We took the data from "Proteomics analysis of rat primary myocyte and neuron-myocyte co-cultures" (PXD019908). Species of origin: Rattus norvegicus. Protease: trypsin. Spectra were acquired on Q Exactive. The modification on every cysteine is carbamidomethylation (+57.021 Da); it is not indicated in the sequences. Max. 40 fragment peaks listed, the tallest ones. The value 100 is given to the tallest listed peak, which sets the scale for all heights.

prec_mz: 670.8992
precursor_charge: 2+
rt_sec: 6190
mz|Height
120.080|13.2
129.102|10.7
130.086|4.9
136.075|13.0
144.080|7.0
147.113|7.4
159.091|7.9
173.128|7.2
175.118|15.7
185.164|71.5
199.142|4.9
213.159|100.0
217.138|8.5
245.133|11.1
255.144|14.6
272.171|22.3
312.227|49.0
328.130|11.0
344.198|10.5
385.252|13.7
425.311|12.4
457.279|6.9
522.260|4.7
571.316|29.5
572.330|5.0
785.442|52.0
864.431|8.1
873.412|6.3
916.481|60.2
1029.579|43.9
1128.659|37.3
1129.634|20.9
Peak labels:
| m/z | ion |
|---|---|
| 175.118 | y1 |
| 272.171 | y2 |
| 385.252 | y3 |
| 571.316 | y5 |
| 785.442 | y7 |
| 916.481 | y8 |
| 1029.579 | y9 |
| 1128.659 | y10 |
| 213.159 | b2 |
| 312.227 | b3 |
| 425.311 | b4 |
| 255.144 | y2-NH3 |
| 185.164 | a2 |
| 199.142 | internal-VV |
| 217.138 | internal-LM-CO |
| 245.133 | internal-LM |
| 344.198 | internal-VLM |
| 457.279 | internal-VLML |
Rank 1: IVVLMLTGEIPR
ID confidence: confident, 99%
Chemical formula: C61H109N15O16S
Share of listed intensity explained: 82%
Neutral mass: 1339.784 Da
Residues whose order the peaks leave open: I1-V2, L6-T7, G8-E9